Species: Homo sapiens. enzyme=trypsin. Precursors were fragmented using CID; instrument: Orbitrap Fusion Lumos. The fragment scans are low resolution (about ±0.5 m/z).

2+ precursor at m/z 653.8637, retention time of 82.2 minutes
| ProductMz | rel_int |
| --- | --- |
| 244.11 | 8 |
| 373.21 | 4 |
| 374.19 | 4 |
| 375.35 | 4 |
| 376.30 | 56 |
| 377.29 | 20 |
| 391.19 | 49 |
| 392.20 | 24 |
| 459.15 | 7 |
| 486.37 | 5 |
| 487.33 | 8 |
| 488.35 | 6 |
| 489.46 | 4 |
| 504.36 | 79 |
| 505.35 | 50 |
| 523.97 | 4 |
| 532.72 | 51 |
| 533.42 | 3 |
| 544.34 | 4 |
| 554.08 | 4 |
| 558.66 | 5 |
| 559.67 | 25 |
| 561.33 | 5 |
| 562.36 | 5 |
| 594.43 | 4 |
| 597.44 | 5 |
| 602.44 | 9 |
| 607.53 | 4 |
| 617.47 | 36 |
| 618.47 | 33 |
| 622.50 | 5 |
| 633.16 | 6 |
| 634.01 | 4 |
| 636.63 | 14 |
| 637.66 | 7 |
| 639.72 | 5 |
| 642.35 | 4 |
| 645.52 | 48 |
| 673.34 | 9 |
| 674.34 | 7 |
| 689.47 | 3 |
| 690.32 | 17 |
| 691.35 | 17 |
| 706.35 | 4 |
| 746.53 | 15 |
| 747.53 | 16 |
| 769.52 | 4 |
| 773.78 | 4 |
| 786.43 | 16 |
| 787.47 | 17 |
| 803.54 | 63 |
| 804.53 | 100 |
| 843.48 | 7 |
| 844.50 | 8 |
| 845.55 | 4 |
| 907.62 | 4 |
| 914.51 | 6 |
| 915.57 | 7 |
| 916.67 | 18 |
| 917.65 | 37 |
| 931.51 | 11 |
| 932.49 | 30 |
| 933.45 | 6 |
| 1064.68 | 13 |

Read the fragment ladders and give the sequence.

From precursor m/z 653.8637 and charge 2+, the neutral mass comes to 1305.713 Da.

y ions in order from the C-terminus, measured from water plus a proton (19.018):
y1 376.30: +357.28 = K(+229.16)
y2 504.36: +128.06 = Q
y3 617.47: +113.11 = L/I
y4 746.53: +129.06 = E
y5 803.54: +57.01 = G
y6 916.67: +113.13 = L/I
How far from the last y ion to MH+? 390.05 = a gap (residues unknown)

b ions: N-terminus first, starting mass one proton (1.007):
b2 244.11: +243.10 = possibly D + Q, or E + N, or G + W, or R + S (order not shown)
b3 391.19: +147.08 = F
b5 561.33: +170.14 = possibly A + V, or G + L/I (order not shown)
b6 690.32: +128.99 = E
b8 931.51: +241.19 = possibly L/I + Q (order not shown)
(MH+ - H2O) less the final b ion: 357.20 = K(+229.16)

So far the sequence reads [gap 243.10]FLGELQK(tmt), with masses in place of the unread parts. Any L could be I.

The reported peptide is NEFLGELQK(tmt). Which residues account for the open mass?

- NE: calculated 243.086, observed 243.10
The peptide's calculated mass is 1305.713 Da.

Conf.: almost certain
Ions assigned: 244.11 is b(2), 373.21 is b(3)-18, 374.19 is b(3)-17, 376.30 is y(1), 377.29 is y(1) isotope, 391.19 is b(3), 504.36 is y(2), 532.72 is y(7)^2, 544.34 is b(5)-17, 561.33 is b(5), 617.47 is y(3), 673.34 is b(6)-17, 690.32 is b(6), 746.53 is y(4), 786.43 is b(7)-17, 803.54 is y(5), 914.51 is b(8)-17, 916.67 is y(6), 931.51 is b(8)